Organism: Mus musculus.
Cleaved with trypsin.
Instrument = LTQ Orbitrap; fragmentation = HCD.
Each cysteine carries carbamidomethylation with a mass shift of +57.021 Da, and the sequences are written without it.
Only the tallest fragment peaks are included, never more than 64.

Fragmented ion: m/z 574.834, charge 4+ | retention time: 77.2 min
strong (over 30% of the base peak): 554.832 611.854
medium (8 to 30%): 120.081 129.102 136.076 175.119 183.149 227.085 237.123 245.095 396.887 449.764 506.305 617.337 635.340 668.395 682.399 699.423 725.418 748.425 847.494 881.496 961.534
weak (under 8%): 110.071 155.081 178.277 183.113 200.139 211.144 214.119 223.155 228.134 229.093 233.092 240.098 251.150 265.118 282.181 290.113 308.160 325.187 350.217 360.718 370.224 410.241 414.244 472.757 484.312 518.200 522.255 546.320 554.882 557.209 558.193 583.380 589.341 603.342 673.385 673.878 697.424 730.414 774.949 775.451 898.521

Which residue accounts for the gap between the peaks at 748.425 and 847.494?
Spacing 99.069 -> valine (V), residue mass 99.068.

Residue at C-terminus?
Arginine, written R.

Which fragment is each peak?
{"175.12": "y(1) +R", "699.42": "y(6)", "350.22": "y(6)++", "414.24": "y(7)++ +Q", "898.52": "y(8) +A", "449.76": "y(8)++", "506.31": "y(9)++ +I", "554.83": "y(10)++ +P", "370.22": "y(10)+++", "611.85": "y(11)++ +N", "668.40": "y(12)++ +L", "725.42": "y(13)++ +N", "774.95": "y(14)++ +V", "265.12": "b(2) +TY", "522.26": "b(4) +KE", "635.34": "b(5) +L", "748.43": "b(6) +L", "847.49": "b(7) +V", "961.53": "b(8) +N", "682.40": "y(6)-NH3", "881.50": "y(8)-NH3", "546.32": "y(10)-NH3++", "603.34": "y(11)-NH3++", "730.41": "b(6)-H2O", "472.76": "b(8)-NH3++", "237.12": "a(2)", "183.15": "int. PI-CO", "200.14": "int. NL-CO", "211.14": "int. PI", "214.12": "int. VN", "228.13": "int. NL", "282.18": "int. PIA", "325.19": "int. LNP", "410.24": "int. PIAQ", "484.31": "int. KELL", "136.08": "imm. Y"}

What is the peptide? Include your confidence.
TYKELLVNLNPIAQPLASRR
Assignment confidence: 99%